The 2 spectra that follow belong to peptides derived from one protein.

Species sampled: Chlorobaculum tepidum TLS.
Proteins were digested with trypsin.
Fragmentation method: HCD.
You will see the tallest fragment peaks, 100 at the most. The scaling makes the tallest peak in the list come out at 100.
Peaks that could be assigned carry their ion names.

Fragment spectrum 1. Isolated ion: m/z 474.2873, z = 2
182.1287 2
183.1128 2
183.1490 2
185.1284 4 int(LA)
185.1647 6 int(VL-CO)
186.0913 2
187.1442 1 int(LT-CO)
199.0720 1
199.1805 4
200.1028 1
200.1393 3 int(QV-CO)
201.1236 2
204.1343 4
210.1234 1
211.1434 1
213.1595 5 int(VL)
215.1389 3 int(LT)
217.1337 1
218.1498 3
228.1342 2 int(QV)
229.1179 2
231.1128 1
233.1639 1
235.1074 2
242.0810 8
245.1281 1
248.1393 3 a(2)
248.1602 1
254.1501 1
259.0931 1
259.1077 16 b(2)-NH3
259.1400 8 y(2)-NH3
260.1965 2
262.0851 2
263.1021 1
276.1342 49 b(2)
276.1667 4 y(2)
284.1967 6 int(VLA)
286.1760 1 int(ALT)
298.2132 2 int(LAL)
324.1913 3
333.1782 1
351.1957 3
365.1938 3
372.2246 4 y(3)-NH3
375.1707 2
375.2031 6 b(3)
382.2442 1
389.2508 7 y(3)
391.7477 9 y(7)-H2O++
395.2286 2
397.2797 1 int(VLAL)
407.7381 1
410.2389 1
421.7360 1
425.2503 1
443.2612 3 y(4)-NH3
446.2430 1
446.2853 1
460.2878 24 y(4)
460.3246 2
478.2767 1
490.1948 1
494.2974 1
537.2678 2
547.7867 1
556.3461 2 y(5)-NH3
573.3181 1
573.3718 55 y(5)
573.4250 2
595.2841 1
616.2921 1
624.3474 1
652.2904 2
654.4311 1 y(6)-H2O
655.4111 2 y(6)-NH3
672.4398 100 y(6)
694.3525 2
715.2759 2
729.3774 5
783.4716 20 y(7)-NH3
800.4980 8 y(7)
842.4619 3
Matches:
* FQVLALTR, probability 99%

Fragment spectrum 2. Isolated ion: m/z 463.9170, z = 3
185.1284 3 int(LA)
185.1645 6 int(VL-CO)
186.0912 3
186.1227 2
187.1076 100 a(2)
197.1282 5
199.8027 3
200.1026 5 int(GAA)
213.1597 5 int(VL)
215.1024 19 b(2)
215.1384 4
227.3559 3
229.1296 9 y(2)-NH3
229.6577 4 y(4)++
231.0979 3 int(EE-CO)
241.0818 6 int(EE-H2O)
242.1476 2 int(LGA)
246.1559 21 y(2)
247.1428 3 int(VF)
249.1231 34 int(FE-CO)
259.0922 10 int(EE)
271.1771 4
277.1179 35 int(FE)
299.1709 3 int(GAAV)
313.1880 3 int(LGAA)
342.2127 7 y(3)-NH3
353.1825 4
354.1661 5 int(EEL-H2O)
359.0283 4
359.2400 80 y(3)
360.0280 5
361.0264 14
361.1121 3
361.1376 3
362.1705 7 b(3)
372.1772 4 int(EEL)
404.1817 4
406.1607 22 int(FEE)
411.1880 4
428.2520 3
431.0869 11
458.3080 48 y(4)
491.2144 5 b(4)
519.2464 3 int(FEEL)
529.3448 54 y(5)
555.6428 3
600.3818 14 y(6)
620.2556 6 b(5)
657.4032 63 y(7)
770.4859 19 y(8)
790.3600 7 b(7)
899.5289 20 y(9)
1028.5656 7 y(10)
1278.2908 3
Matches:
* DVFEELGAAVLAR, probability 99%

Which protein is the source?
Uncharacterized protein (CT2147, Q8KAK9).

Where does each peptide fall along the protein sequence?
FQVLALTR (128-135), DVFEELGAAVLAR (344-356).

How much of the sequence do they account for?
The peptides include 21 of the 381 residues of the protein (6%).